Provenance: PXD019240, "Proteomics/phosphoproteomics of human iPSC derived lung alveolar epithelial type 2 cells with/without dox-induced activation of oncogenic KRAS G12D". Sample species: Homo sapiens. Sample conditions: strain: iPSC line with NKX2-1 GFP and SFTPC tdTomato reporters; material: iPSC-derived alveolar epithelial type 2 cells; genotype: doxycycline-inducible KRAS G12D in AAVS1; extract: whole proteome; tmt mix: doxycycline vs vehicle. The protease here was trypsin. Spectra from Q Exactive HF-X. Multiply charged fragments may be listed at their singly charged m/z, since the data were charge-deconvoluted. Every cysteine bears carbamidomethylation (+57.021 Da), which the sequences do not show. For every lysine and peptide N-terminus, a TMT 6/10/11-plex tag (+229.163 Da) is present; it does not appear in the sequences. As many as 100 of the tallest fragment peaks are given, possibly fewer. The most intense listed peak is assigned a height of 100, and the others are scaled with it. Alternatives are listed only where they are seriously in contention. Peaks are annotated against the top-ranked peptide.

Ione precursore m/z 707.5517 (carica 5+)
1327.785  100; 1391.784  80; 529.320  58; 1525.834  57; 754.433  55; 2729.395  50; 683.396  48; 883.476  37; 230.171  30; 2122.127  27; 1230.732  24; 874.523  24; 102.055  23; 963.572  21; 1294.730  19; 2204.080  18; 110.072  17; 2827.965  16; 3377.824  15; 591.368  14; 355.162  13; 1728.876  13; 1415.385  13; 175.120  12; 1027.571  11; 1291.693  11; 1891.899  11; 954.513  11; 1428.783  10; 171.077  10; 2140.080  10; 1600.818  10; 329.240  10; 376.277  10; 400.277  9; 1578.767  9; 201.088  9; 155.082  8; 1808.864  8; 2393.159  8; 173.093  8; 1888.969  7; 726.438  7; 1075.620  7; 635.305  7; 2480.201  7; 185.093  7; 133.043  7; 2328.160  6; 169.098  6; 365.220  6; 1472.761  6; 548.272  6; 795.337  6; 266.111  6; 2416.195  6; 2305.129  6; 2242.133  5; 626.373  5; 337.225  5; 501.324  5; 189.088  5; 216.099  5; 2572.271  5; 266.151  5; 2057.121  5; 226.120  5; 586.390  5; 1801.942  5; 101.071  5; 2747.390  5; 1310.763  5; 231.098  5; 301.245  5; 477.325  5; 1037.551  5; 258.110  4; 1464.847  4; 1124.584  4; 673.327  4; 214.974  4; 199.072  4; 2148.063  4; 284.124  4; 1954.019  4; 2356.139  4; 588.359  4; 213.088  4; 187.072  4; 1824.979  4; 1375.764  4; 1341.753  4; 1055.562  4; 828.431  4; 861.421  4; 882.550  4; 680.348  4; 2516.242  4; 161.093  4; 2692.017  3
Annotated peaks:
102.055: imm(E)
110.072: imm(H)
175.120: y(1)
226.120: internal PGA
230.171: whole tag
258.110: internal GAE
266.151: internal PPA
284.124: internal EPG
301.245: a(1)
329.240: b(1)
355.162: internal AEPG
365.220: internal PPAV
400.277: b(2)
501.324: a(3)
529.320: b(3)
626.373: b(4)
683.396: b(5)
726.438: a(6)
754.433: b(6)
883.476: b(7)
954.513: b(8)
963.572: y(6)-CH4SO
1027.571: y(6)
1037.551: b(9)-H2O
1055.562: b(9)
1124.584: b(10)-H2O
1230.732: y(9)-CH4SO
1294.730: y(9)
1327.785: y(10)-CH4SO
1391.784: y(10)
1464.847: y(11)-CH4SO
1801.942: y(14)
1824.979: y(15)-CH4SO
1888.969: y(15)
1954.019: y(16)-CH4SO
2140.080: y(18)-CH4SO
2204.080: y(18)
2305.129: y(19)
2328.160: y(20)-CH4SO
2516.242: y(22)-CH4SO
Ranking:
#1 VAEPGAEATSSTGEESGSEHPPAVPM[Oxidation]HNKR | 0.99
Modified residues: oxidation on M26
Elemental formula: C142[13C]8H239N41[15N]2O53S
Precursor error: -1.0 ppm
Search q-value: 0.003
Protein: Ribosomal RNA processing protein 1 homolog B (RRP1B, Q14684)
Residues: 443-472